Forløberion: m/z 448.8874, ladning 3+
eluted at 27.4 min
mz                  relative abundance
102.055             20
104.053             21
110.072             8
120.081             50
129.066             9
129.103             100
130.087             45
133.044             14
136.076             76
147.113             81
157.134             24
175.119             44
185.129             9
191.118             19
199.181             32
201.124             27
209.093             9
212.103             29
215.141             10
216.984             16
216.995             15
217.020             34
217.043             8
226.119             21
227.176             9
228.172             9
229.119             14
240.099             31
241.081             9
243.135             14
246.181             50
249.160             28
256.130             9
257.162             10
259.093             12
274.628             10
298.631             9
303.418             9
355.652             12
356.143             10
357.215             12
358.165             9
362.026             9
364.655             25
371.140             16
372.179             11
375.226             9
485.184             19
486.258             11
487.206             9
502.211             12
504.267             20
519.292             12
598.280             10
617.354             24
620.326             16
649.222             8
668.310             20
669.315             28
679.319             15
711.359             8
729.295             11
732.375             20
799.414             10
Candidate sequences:
1) QE(-h2o)MNKDLEEVK: less likely, 25%
2) QEMNKD(-h2o)LEEVK: less likely, 25%
Fragment ions, taking the likeliest candidate:
102.055 Imm-E
104.053 Imm-M
129.103 y1-18
130.087 y1-17
147.113 y1
212.103 a2
228.172 y2-18
240.099 b2
246.181 y2
298.631 b5-17^2
355.652 b6-18^2
356.143 b6-17^2
357.215 y3-18
364.655 b6^2
371.140 b3
372.179 int LEE
375.226 y3
485.184 b4
486.258 y4-18
487.206 int DLEE
504.267 y4
617.354 y5
732.375 y6

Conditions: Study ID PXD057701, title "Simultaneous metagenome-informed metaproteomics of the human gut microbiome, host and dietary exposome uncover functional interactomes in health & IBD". The study covers Homo sapiens and Mus musculus. enzyme=trypsin. Frag. method: HCD.